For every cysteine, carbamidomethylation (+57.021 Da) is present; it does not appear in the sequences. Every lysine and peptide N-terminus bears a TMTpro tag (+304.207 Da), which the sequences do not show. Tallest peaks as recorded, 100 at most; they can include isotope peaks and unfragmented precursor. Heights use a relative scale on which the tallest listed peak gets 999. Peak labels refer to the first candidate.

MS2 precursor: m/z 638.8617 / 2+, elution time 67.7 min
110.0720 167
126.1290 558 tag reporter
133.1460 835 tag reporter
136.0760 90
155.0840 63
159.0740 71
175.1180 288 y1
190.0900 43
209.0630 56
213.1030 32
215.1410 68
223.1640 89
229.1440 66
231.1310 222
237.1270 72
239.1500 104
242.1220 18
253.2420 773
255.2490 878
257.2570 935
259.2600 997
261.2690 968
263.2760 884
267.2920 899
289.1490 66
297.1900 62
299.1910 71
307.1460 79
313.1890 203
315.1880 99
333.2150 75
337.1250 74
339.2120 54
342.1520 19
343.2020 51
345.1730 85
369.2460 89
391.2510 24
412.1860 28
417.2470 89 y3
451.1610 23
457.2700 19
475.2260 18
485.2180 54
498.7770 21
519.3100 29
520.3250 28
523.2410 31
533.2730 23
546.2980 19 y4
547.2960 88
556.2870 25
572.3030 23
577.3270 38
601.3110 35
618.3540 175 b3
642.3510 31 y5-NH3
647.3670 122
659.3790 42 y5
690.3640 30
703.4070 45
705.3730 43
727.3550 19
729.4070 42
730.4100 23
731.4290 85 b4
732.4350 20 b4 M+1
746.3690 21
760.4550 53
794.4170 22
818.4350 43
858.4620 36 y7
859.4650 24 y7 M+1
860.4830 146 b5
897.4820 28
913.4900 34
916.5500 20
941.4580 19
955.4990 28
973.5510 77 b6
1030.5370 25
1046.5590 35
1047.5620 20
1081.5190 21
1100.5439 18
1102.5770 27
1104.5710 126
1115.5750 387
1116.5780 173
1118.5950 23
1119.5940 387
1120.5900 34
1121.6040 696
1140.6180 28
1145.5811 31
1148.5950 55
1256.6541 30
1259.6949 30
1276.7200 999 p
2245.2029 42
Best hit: NQALELER - fairly high
Modifications: only the fixed ones
Chemical formula: C48[13C]7H94N14[15N]2O18
Calculated monoisotopic mass: 1275.7108 Da
Error: -1.5 ppm
Intensity explained: 22%
Protein: Synemin isoform X2 (Synm, A0A061IFD4)
Protein positions: 239-246
Protein's organism: Cricetulus griseus
Precursor neutral mass: 1275.709 Da
Residues whose order the peaks leave open: Q2-A3

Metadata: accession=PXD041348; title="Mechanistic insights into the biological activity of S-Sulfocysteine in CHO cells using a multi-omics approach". The sample originates from Cricetulus griseus. Experimental condition: run type: fraction series; strain: CHO-K1 GS; material: cells; extract: tryptic peptides, high pH reversed-phase fraction; fraction: fraction 1. The digestion used trypsin. Instrument = timsTOF Pro.